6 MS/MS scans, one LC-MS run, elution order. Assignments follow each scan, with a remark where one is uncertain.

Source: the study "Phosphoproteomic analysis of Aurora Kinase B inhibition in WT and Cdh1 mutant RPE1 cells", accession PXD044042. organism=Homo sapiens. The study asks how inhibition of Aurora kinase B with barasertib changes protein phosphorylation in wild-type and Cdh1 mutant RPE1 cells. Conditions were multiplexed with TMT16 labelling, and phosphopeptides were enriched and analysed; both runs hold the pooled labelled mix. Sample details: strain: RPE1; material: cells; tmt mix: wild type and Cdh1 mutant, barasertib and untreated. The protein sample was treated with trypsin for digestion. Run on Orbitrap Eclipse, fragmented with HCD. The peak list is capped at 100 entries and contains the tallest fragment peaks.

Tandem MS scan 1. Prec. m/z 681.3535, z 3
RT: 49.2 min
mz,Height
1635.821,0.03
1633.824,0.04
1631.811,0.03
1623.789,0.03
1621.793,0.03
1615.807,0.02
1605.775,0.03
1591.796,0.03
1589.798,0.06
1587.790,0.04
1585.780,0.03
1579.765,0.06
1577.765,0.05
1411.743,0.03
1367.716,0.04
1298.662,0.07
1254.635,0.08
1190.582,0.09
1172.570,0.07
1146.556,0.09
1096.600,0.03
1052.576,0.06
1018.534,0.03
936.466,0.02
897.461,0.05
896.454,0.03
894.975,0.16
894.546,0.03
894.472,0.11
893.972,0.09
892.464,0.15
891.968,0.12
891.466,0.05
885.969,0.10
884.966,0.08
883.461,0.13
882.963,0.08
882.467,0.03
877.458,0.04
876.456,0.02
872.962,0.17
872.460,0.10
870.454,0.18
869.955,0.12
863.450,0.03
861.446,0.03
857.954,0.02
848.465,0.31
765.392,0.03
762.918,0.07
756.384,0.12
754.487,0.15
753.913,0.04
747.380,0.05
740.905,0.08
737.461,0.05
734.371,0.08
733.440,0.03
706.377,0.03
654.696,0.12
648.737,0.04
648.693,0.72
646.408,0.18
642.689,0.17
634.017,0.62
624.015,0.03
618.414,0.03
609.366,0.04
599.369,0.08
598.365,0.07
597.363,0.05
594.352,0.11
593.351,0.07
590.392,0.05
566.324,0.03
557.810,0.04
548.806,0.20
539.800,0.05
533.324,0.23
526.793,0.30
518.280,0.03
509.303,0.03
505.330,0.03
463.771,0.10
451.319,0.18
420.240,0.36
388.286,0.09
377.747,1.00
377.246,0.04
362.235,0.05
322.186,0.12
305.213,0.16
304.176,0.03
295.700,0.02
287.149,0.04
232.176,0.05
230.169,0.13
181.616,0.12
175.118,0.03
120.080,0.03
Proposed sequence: [TMTpro]-DIISDTS[Phospho]GDFRK[TMTpro] (confidence 75%) or [TMTpro]-DIISDT[Phospho]SGDFRK[TMTpro] (confidence 25%)
The peaks do not settle the modification site.
Peak annotations (best match): 120.080 -> imm(F), 295.700 -> y2-NH3 2+, 304.176 -> int. FR, 305.213 -> tag ion, 377.747 -> y3 2+, 420.240 -> b1, 451.319 -> y1, 463.771 -> y5 2+, 505.330 -> a2, 533.324 -> b2, 548.806 -> y7-H3PO4 2+, 590.392 -> y2-NH3, 618.414 -> a3, 646.408 -> b3, 648.693 -> precursor-H3PO4 3+, 706.377 -> y10-H3PO4 2+, 733.440 -> b4, 737.461 -> y3-NH3, 747.380 -> b11-H3PO4 2+, 754.487 -> y3, 762.918 -> y11-H3PO4 2+, 848.465 -> b5, 1018.534 -> b7-H3PO4, 1096.600 -> y7-H3PO4, 1190.582 -> b9-H3PO4, 1298.662 -> y9-H3PO4, 1411.743 -> y10-H3PO4, 1605.775 -> y11-NH3

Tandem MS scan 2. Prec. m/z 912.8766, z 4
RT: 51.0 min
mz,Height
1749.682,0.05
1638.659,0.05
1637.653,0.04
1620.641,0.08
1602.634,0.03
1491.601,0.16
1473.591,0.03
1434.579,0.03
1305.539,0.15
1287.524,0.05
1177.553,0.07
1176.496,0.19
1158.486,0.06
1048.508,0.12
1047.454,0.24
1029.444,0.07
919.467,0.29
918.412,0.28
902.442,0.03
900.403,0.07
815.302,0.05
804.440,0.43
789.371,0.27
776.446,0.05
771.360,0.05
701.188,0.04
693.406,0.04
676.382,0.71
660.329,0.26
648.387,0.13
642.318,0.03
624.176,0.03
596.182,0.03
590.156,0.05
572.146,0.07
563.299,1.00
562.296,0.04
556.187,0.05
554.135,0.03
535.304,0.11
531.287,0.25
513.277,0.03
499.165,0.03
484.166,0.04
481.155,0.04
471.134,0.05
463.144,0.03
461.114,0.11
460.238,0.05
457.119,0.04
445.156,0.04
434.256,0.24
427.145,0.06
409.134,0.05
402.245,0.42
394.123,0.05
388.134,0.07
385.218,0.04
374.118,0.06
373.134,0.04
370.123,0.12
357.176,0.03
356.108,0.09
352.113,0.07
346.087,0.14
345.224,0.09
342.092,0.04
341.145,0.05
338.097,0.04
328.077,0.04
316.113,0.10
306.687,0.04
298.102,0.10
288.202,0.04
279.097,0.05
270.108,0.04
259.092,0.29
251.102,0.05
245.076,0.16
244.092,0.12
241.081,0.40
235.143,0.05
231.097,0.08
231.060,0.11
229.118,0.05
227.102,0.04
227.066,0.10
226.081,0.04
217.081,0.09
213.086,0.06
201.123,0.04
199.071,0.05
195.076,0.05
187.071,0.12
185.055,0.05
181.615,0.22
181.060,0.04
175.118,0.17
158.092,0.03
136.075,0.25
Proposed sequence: [TMTpro]-EEIQDEEDDDDYVEEGEEEEEEEEGGLR (confidence 99%)
Elemental formula: C141[13C]7H219N33[15N]2O72; Mass error: +1.3 ppm; Matched intensity: 84%; Taxon: Homo sapiens
Peak annotations: 136.075 -> imm(Y), 158.092 -> y1-NH3, 175.118 -> y1, 187.071 -> int. EG, 201.123 -> int. VE-CO, 217.081 -> int. DE-CO, 227.066 -> int. DE-H2O, 229.118 -> int. VE, 231.060 -> int. DD, 231.097 -> int. EE-CO, 241.081 -> int. EE-H2O, 244.092 -> int. QD, 245.076 -> int. DE, 251.102 -> int. DY-CO, 259.092 -> int. EE, 279.097 -> int. DY, 288.202 -> y2, 298.102 -> int. EEG-H2O, 316.113 -> int. EEG, 345.224 -> y3, 346.087 -> int. DDD, 356.108 -> int. DEE-H2O, 357.176 -> int. IQD, 370.123 -> int. EEE-H2O, 373.134 -> int. QDE, 374.118 -> int. DEE, 385.218 -> y4-NH3, 388.134 -> int. EEE, 394.123 -> int. DDY, 402.245 -> y4, 434.256 -> b1, 445.156 -> int. EEGE, 461.114 -> int. DDDD, 513.277 -> y5-H2O, 531.287 -> y5, 535.304 -> a2, 563.299 -> b2, 642.318 -> y6-H2O, 648.387 -> a3, 660.329 -> y6, 676.382 -> b3, 771.360 -> y7-H2O, 776.446 -> a4, 789.371 -> y7, 804.440 -> b4, 900.403 -> y8-H2O, 902.442 -> b5-NH3, 918.412 -> y8, 919.467 -> b5, 1029.444 -> y9-H2O, 1047.454 -> y9, 1048.508 -> b6, 1158.486 -> y10-H2O, 1176.496 -> y10, 1177.553 -> b7, 1287.524 -> y11-H2O, 1305.539 -> y11, 1434.579 -> y12, 1473.591 -> y13-H2O, 1491.601 -> y13, 1602.634 -> y14-H2O, 1620.641 -> y14, 1637.653 -> b11, 1638.659 -> b11 13C, 1749.682 -> y15

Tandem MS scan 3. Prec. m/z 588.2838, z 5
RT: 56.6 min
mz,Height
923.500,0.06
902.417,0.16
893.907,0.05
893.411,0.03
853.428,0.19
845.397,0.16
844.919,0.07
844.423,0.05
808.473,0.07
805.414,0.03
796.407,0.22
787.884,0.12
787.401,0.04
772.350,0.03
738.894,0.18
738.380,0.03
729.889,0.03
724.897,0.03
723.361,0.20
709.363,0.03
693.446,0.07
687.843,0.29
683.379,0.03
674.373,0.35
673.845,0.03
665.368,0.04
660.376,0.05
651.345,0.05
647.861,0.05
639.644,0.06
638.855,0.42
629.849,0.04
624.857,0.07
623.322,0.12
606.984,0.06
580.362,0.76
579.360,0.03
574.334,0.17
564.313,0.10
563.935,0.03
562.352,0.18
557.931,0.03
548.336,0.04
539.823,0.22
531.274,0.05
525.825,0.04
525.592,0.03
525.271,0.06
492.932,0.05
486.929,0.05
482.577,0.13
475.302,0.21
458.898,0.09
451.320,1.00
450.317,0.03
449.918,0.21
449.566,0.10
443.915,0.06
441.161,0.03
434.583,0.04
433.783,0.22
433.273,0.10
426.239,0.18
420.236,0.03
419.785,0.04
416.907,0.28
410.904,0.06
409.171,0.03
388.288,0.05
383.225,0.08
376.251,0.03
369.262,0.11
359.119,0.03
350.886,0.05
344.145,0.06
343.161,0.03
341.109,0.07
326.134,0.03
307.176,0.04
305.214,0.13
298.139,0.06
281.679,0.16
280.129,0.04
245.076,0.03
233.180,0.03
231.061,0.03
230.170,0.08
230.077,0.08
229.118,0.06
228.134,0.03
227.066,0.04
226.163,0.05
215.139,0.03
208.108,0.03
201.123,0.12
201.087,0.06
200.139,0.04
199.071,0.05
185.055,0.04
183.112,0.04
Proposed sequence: [TMTpro]-K[TMTpro]ET[Phospho]ES[Phospho]EAEDNLDDLEK[TMTpro] (confidence 99%)
Elemental formula: C99[13C]21H198N22[15N]6O51P2; Mass error: +2.2 ppm; Matched intensity: 50%; Taxon: Homo sapiens
Peak annotations: 200.139 -> int. NL-CO, 201.087 -> int. EA, 201.123 -> int. LD-CO, 226.163 -> y1 2+, 227.066 -> int. ED-H2O, 228.134 -> int. NL, 229.118 -> int. LD, 230.077 -> int. DN, 231.061 -> int. DD, 245.076 -> int. ED, 281.679 -> y2-H2O 2+, 305.214 -> tag ion, 341.109 -> int. EDN-H2O, 343.161 -> int. DNL, 344.145 -> int. LDD, 359.119 -> int. EDN, 369.262 -> b1 2+, 433.783 -> b2 2+, 451.320 -> y1, 475.302 -> b3-H3PO4 2+, 539.823 -> b4-H3PO4 2+, 562.352 -> y2-H2O, 580.362 -> y2, 623.322 -> b5-H3PO4 2+, 687.843 -> b6-H3PO4 2+, 693.446 -> y3, 723.361 -> b7-H3PO4 2+, 772.350 -> b7 2+, 787.884 -> b8-H3PO4 2+, 808.473 -> y4, 845.397 -> b9-H3PO4 2+, 902.417 -> b10-H3PO4 2+, 923.500 -> y5

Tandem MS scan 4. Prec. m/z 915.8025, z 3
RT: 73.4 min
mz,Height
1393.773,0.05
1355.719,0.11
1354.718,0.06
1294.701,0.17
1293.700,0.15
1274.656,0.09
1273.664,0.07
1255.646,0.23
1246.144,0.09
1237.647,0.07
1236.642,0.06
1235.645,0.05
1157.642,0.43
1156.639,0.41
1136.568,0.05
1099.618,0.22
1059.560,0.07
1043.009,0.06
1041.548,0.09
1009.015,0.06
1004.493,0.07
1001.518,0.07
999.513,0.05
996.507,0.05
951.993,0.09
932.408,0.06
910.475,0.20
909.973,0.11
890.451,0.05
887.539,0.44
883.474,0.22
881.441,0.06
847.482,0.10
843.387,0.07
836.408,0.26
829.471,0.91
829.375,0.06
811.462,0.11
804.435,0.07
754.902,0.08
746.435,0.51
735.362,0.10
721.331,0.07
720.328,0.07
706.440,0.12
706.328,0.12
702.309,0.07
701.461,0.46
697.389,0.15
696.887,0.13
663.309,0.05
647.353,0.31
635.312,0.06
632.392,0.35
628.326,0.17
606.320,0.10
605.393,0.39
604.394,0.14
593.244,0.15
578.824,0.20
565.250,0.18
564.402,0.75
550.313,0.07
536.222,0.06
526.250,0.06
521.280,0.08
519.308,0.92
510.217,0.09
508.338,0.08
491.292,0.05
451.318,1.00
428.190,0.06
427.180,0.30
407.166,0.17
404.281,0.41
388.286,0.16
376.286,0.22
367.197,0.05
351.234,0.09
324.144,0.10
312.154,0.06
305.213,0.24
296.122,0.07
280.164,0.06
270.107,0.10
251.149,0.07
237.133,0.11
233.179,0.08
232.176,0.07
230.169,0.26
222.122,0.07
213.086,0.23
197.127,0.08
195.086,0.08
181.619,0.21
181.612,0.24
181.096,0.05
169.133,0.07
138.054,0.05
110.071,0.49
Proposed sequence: [TMTpro]-VDINT[Phospho]PDVDVHGPDWHLK[TMTpro] (confidence 99%)
Elemental formula: C108[13C]14H188N27[15N]4O38P; Mass error: +1.3 ppm; Matched intensity: 66%; Taxon: Homo sapiens
Peak annotations: 110.071 -> imm(H), 195.086 -> int. HG, 213.086 -> int. PD, 237.133 -> int. VH, 251.149 -> int. HL, 270.107 -> int. GPD, 305.213 -> tag ion, 312.154 -> int. PDV, 324.144 -> int. WH, 351.234 -> y3 2+, 376.286 -> a1, 404.281 -> b1, 407.166 -> int. HGPD, 427.180 -> int. PDVD, 451.318 -> y1, 519.308 -> b2, 526.250 -> int. PDVDV, 536.222 -> int. PDWH, 550.313 -> y6 2+, 564.402 -> y2, 578.824 -> y7 2+, 604.394 -> a3, 632.392 -> b3, 647.353 -> y8 2+, 663.309 -> int. PDVDVH, 696.887 -> y9 2+, 697.389 -> y9 2+ 13C, 701.461 -> y3, 746.435 -> b4, 829.471 -> b5-H3PO4, 887.539 -> y4, 909.973 -> y13 2+, 910.475 -> y13 2+ 13C, 1041.548 -> b7-H3PO4, 1099.618 -> y6, 1156.639 -> y7, 1157.642 -> y7 13C, 1255.646 -> b9-H3PO4, 1293.700 -> y8, 1294.701 -> y8 13C, 1354.718 -> b10-H3PO4

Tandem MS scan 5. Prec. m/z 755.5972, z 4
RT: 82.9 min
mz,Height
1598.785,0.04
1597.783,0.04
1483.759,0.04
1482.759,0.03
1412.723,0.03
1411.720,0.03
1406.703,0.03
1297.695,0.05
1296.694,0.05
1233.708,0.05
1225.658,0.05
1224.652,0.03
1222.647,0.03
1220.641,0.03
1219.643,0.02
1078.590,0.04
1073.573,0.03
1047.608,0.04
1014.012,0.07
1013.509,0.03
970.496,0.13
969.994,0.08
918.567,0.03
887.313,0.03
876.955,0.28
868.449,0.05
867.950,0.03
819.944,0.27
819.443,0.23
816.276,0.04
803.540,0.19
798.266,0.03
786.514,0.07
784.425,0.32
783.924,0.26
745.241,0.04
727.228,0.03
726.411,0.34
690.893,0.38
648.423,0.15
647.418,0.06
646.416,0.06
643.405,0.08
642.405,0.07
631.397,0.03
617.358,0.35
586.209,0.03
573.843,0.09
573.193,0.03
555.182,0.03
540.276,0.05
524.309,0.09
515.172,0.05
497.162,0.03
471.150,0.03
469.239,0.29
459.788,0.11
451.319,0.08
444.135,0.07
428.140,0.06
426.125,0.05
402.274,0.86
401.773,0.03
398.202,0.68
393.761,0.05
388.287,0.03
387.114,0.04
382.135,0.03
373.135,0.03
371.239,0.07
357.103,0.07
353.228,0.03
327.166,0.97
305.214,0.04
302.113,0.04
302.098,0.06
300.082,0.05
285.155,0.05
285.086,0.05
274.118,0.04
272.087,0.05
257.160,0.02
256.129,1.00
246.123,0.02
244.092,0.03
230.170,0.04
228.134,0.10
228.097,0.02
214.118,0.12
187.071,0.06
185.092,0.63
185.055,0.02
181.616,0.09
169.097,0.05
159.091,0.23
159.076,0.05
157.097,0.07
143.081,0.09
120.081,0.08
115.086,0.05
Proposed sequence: [Acetyl]-AAAAAAAGDS[Phospho]DSWDADAFSVEDPVRK[TMTpro] (confidence 90%) or [Acetyl]-AAAAAAAGDSDS[Phospho]WDADAFSVEDPVRK[TMTpro] (confidence 10%)
The peaks do not settle the modification site.
Elemental formula: C120[13C]7H193N32[15N]2O49P; Mass error: +0.9 ppm; Matched intensity: 81%; Taxon: Homo sapiens
Peak annotations (best match): 115.086 -> int. AA-CO, 120.081 -> imm(F), 143.081 -> int. AA, 157.097 -> a2, 159.076 -> int. DA-CO, 159.091 -> imm(W), 185.092 -> b2, 187.071 -> int. DA, 214.118 -> int. AAA, 228.134 -> a3, 244.092 -> int. AGD, 246.123 -> int. SW-CO, 256.129 -> b3, 274.118 -> int. SW, 285.155 -> int. AAAA, 302.098 -> int. DAD, 302.113 -> int. WD, 305.214 -> tag ion, 327.166 -> b4, 353.228 -> int. PVR, 373.135 -> int. DADA, 393.761 -> y4-NH3 2+, 398.202 -> b5, 402.274 -> y4 2+, 451.319 -> y1, 459.788 -> y5 2+, 469.239 -> b6, 524.309 -> y6 2+, 540.276 -> b7, 573.843 -> y7 2+, 617.358 -> y8 2+, 690.893 -> y9 2+, 726.411 -> y10 2+, 783.924 -> y11 2+, 784.425 -> y11 2+ 13C, 786.514 -> y4-NH3, 803.540 -> y4, 819.443 -> y12 2+, 819.944 -> y12 2+ 13C, 867.950 -> y13-H2O 2+, 868.449 -> y13-NH3 2+, 876.955 -> y13 2+, 918.567 -> y5, 969.994 -> y14 2+, 970.496 -> y14 2+ 13C, 1013.509 -> y15 2+, 1014.012 -> y15 2+ 13C, 1047.608 -> y6, 1233.708 -> y8

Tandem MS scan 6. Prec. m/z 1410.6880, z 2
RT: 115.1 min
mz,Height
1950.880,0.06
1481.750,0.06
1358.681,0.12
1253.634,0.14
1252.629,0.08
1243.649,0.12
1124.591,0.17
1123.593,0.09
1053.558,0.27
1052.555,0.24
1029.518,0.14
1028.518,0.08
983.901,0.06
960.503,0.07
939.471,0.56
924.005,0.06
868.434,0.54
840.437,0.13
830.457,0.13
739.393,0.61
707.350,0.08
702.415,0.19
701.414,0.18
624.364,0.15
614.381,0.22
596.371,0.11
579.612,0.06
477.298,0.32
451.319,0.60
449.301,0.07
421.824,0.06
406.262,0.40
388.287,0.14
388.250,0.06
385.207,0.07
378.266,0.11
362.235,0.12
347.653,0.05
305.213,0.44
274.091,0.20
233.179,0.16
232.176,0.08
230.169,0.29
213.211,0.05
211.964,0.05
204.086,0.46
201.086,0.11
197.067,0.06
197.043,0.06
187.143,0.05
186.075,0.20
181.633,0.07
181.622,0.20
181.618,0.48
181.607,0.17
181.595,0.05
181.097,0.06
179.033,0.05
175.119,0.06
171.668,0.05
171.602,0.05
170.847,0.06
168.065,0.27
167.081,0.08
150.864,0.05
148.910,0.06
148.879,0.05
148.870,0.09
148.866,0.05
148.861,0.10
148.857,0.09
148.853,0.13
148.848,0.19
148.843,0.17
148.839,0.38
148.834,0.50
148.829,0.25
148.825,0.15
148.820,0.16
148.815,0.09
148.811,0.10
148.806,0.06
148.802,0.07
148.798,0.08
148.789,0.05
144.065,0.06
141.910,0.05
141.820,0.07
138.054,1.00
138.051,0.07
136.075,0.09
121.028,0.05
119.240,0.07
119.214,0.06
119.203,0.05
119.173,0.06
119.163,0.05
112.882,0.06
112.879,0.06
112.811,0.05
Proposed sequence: [TMTpro]-TAFDEAIAELDTLS[Phospho]EESYK[TMTpro] (confidence 75%) or [TMTpro]-TAFDEAIAELDT[Phospho]LSEESYK[TMTpro] (confidence 20%)
The peaks do not settle the modification site.
Taxon: Homo sapiens
Peak annotations (best match): 136.075 -> imm(Y), 305.213 -> tag ion, 378.266 -> a1, 385.207 -> int. EAIA, 406.262 -> b1, 449.301 -> a2, 451.319 -> y1, 477.298 -> b2, 596.371 -> a3, 614.381 -> y2, 624.364 -> b3, 701.414 -> y3, 739.393 -> b4, 830.457 -> y4, 840.437 -> a5, 868.434 -> b5, 939.471 -> b6, 1028.518 -> y6-H3PO4, 1052.555 -> b7, 1053.558 -> b7 13C, 1123.593 -> b8, 1252.629 -> b9